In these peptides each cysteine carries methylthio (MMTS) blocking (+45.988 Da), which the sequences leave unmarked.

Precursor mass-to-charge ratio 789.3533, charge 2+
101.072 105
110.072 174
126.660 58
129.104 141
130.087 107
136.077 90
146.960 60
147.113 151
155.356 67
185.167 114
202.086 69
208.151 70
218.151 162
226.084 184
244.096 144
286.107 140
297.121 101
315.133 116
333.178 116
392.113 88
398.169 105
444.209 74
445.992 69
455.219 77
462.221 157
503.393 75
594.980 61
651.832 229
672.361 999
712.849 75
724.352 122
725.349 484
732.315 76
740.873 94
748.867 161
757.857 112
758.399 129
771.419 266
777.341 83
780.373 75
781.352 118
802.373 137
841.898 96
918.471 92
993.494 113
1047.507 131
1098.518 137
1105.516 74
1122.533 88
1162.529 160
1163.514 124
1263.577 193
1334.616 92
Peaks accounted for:
129.104 → y1-H2O
130.087 → y1-NH3
147.113 → y1
218.151 → y2
226.084 → b2-H2O
244.096 → b2
297.121 → b3-H2O
315.133 → b3
333.178 → y3
392.113 → internal-DEM(ox)
398.169 → b4-H2O
444.209 → y4-H2O
462.221 → y4
672.361 → y6
771.419 → y7
918.471 → y8
1047.507 → y9
1162.529 → y10
1263.577 → y11
1334.616 → y12
Peptide call: ENATDEM(ox)VPIEDAK
Estimated probability: 99%
Modifications: oxidation on M7; Molecular formula: C64H104N16O28S; Calculated monoisotopic mass: 1576.6927 Da; Mass error: -0.4 ppm; Bonds covered: 11 of 13; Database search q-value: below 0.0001; Residues whose order the peaks leave open: E1-N2, P9-I10

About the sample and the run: This one is from Saccharomyces cerevisiae. The study screens AMPylated (and phosphorylated) proteins in yeast mitochondria from wild-type cells and cells lacking the SelO-family AMPylase Fmp40. Percoll-purified mitochondria from both strains were analysed label-free, alongside Trx3-myc pull-downs from both backgrounds. A role for Atp16 serine 29 modification in ATP synthase coupling was then tested with point mutants. Sample details: material: mitochondria; method: Orbitrap Exploris 480, DDA positive mode. Proteins were cut into peptides with trypsin.